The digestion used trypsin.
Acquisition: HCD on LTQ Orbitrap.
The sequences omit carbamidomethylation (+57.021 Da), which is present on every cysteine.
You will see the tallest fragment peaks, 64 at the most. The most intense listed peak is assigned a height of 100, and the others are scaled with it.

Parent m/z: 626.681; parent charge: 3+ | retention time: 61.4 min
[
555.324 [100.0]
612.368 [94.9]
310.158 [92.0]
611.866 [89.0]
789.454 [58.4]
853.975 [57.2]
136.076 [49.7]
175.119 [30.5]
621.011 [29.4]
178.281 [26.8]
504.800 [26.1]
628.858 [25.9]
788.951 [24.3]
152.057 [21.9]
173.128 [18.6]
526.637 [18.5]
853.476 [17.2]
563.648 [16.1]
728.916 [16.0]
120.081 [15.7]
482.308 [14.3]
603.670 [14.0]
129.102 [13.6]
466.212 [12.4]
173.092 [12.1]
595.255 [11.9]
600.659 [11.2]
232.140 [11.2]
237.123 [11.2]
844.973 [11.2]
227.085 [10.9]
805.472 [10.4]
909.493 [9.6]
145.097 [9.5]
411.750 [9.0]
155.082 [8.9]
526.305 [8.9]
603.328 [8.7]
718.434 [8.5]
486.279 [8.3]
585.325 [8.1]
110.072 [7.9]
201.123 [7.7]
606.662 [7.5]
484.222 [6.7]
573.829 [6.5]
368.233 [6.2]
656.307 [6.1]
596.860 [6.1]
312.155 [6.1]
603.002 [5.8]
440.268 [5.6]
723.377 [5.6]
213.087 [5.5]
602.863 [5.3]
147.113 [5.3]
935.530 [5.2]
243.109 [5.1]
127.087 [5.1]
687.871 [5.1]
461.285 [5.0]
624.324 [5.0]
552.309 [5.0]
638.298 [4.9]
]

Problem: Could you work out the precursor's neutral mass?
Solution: Take the m/z, subtract 1.00728, multiply what remains by 3, and you get 1877.021 Da.

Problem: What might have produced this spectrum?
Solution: ATEK(+226.08)ITSVSPRPPIR
Certainty: high

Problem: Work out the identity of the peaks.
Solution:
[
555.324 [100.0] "y10(2+)"
612.368 [94.9] "y11(2+) M+1"
310.158 [92.0] "n/a"
611.866 [89.0] "y11(2+)"
789.454 [58.4] "n/a"
853.975 [57.2] "n/a"
136.076 [49.7] "n/a"
175.119 [30.5] "y1"
621.011 [29.4] "parent-NH3(3+)"
178.281 [26.8] "n/a"
504.800 [26.1] "y9(2+)"
628.858 [25.9] "n/a"
788.951 [24.3] "y12(2+)"
152.057 [21.9] "n/a"
173.128 [18.6] "n/a"
526.637 [18.5] "n/a"
853.476 [17.2] "y13(2+)"
563.648 [16.1] "n/a"
728.916 [16.0] "n/a"
120.081 [15.7] "n/a"
482.308 [14.3] "y4"
603.670 [14.0] "n/a"
129.102 [13.6] "n/a"
466.212 [12.4] "n/a"
173.092 [12.1] "b2"
595.255 [11.9] "n/a"
600.659 [11.2] "n/a"
232.140 [11.2] "n/a"
237.123 [11.2] "n/a"
844.973 [11.2] "n/a"
227.085 [10.9] "n/a"
805.472 [10.4] "y7-NH3"
909.493 [9.6] "n/a"
145.097 [9.5] "a2"
411.750 [9.0] "y7(2+)"
155.082 [8.9] "b2-H2O"
526.305 [8.9] "y12(3+)"
603.328 [8.7] "n/a"
718.434 [8.5] "y6-NH3"
486.279 [8.3] "n/a"
585.325 [8.1] "n/a"
110.072 [7.9] "n/a"
201.123 [7.7] "n/a"
606.662 [7.5] "n/a"
484.222 [6.7] "n/a"
573.829 [6.5] "n/a"
368.233 [6.2] "y6(2+)"
656.307 [6.1] "b4"
596.860 [6.1] "n/a"
312.155 [6.1] "n/a"
603.002 [5.8] "y14(3+)"
440.268 [5.6] "n/a"
723.377 [5.6] "n/a"
213.087 [5.5] "n/a"
602.863 [5.3] "y11-H2O(2+)"
147.113 [5.3] "n/a"
935.530 [5.2] "n/a"
243.109 [5.1] "n/a"
127.087 [5.1] "n/a"
687.871 [5.1] "n/a"
461.285 [5.0] "y8(2+)"
624.324 [5.0] "n/a"
552.309 [5.0] "n/a"
638.298 [4.9] "b4-H2O"
]